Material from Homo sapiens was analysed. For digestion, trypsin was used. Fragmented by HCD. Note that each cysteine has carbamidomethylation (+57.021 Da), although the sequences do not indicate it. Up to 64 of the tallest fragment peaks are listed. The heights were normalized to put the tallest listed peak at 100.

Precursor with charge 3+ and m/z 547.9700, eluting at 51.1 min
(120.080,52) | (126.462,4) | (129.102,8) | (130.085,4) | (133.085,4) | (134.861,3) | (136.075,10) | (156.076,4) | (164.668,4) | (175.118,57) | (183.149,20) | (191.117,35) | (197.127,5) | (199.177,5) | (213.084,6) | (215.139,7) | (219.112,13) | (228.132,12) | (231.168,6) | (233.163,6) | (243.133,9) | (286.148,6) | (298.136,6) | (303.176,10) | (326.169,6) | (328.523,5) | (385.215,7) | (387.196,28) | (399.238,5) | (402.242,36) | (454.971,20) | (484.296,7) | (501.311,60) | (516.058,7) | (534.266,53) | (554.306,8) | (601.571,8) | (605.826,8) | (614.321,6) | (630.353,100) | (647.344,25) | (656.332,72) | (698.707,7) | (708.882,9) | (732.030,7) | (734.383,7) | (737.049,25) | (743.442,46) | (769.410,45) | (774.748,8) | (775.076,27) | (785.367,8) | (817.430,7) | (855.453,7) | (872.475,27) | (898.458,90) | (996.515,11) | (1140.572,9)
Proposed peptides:
- IRQEEIEIEVVQR via the M+1 peak [very likely]
Calculated mass: 1639.8893 Da
Intensity explained: 58%
Cleavages seen: 8 of 12
Taxon: Homo sapiens
Fragment assignments:
* 175.118 = y1
* 191.117 = b3-NH3^2
* 215.139 = int(EI-CO)
* 228.132 = int(VQ)
* 243.133 = int(EI)
* 286.148 = y2-NH3
* 303.176 = y2
* 385.215 = b6^2
* 402.242 = y3
* 501.311 = y4
* 630.353 = y5
* 656.332 = b5
* 743.442 = y6
* 769.410 = b6
* 855.453 = y7-NH3
* 872.475 = y7
* 898.458 = b7
* 1140.572 = b9